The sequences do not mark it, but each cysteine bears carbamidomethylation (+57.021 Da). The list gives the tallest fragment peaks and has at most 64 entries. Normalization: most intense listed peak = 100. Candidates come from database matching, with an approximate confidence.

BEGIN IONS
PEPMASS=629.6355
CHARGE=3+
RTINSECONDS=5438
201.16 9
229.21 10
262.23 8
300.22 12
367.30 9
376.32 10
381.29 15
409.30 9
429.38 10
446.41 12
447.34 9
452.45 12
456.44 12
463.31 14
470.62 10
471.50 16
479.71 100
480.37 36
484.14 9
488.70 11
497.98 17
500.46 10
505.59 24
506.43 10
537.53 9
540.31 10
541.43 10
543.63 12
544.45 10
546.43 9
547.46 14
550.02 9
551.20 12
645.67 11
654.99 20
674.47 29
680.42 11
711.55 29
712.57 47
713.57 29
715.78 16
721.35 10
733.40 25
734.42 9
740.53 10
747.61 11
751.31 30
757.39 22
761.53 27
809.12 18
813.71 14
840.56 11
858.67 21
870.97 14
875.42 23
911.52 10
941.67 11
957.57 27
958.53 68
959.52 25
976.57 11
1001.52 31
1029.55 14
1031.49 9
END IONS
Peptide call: DNHLVTACTNSIDALDK
ID confidence: secure
Mods: only the fixed ones
Elemental formula: C77H127N23O30S
Theoretical neutral mass: 1885.8840 Da
Precursor mass error: +0.4 ppm
Matched intensity: 34%
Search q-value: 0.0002
Taxon: Bdellovibrio bacteriovorus
Neutral mass: 1885.885 Da
Peak assignments: 262.23 y2; 446.41 y4; 674.47 y6; 761.53 y7; 875.42 y8; 976.57 y9; 367.30 b3; 480.37 b4; 680.42 b6; 751.31 b7; 376.32 b7²⁺; 911.52 b8; 456.44 b8²⁺; 721.35 b13²⁺; 813.71 b15²⁺; 870.97 b16²⁺; 463.31 b4-NH3; 733.40 b7-H2O; 712.57 b13-H2O²⁺; 654.99 y12²⁺ or b12-H2O²⁺; 734.42 b7-H2O M+1

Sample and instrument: Sample conditions: organism: Bdellovibrio bacteriovorus; material: cells; extract: sucrose gradient top fraction (soluble cytosolic proteins); method: LTQ Orbitrap Velos, CID, 120 min stepped gradient. Peptides were produced with trypsin as the protease. How were the ions fragmented? By CID. Fragment tolerance: 0.5 m/z.